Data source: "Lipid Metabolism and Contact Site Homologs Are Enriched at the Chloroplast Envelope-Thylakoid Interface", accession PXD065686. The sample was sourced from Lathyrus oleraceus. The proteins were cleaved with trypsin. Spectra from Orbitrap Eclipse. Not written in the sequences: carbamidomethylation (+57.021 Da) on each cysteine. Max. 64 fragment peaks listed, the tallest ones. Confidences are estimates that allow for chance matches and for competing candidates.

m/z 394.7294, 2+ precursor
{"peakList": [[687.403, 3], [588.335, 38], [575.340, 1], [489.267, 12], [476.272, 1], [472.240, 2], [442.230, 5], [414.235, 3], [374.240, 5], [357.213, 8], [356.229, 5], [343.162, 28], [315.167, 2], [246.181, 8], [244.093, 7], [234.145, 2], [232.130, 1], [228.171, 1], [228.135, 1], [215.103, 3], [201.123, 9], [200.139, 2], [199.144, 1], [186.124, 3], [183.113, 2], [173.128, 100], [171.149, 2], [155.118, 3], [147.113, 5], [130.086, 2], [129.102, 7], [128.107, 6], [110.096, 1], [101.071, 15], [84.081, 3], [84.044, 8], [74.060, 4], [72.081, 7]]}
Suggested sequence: TVVDQVK (almost certain)
Formula: C34H61N9O12 | Matched intensity: 93% | Bond coverage: 6 of 6 | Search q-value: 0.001 | Species: Pisum sativum | Observed mass: 787.444 Da | Order taken from the database: none
Identified fragments: 72.08 (imm. V) | 74.06 (a1) | 84.04 (imm. Q-NH3) | 84.08 (imm. K-NH3) | 101.07 (imm. Q) | 129.10 (y1-H2O) | 130.09 (y1-NH3) | 147.11 (y1) | 171.15 (int. VV-CO) | 173.13 (a2) | 183.11 (b2-H2O) | 199.14 (int. VV) | 200.14 (int. QV-CO) | 201.12 (b2) | 215.10 (int. VD) | 228.14 (int. QV) | 228.17 (y2-H2O) | 244.09 (int. DQ) | 246.18 (y2) | 343.16 (int. VDQ) | 356.23 (y3-H2O) | 357.21 (y3-NH3) | 374.24 (y3) | 442.23 (int. VVDQ) | 472.24 (y4-NH3) | 489.27 (y4) | 588.34 (y5) | 687.40 (y6)